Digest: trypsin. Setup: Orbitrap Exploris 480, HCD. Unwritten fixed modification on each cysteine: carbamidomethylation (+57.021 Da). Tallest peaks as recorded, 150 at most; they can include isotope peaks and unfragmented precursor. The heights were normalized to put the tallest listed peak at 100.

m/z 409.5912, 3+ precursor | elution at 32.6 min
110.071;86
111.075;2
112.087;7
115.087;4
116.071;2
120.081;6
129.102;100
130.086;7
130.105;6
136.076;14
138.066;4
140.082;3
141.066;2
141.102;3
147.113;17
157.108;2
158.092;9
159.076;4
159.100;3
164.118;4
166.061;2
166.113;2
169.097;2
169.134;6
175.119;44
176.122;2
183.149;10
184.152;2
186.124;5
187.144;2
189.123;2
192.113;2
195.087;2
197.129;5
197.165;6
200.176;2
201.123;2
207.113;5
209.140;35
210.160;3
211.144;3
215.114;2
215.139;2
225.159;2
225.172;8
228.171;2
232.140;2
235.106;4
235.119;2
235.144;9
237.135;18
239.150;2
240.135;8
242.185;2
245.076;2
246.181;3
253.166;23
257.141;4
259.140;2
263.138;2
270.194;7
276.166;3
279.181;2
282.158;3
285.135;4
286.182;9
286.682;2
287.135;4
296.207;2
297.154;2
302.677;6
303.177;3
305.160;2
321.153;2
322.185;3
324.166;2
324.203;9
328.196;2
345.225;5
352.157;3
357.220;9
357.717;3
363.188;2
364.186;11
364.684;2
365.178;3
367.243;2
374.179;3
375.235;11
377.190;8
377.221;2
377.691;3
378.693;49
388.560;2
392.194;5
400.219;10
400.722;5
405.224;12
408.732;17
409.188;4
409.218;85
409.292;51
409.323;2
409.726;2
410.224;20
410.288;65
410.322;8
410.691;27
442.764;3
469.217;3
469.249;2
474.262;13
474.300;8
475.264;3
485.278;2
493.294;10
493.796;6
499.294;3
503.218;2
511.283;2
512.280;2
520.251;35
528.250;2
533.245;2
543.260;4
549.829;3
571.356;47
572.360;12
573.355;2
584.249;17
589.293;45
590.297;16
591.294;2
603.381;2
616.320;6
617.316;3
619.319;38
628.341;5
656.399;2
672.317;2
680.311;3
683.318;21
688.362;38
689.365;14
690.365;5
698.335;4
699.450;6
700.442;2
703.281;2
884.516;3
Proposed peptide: KITGQKPVVTR 99%
Modified residues: none
Calculated monoisotopic mass: 1225.7507 Da
Precursor mass error: +0.9 ppm
Share of listed intensity explained: 14%
Bond coverage: 9 of 10
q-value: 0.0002
Order not shown by the fragments: G4-Q5
Annotation: y5 (571.356), y1 (175.119), y5+i (572.360), y3 (375.235), y9^2 (493.294), y5^2 (286.182), y3-18 (357.220), y1-17 (158.092), y4 (474.300), Imm-R-17 (112.087), y9^2+i (493.796), y6 (699.450), y10^2 (549.829), y8 (884.516), y8^2 (442.764), y2 (276.166), y1+i (176.122), y5^2+i (286.682), b5-17 (511.283), y1-18 (157.108), b6 (656.399), b2-17 (225.159), b2 (242.185), y2-17 (259.140)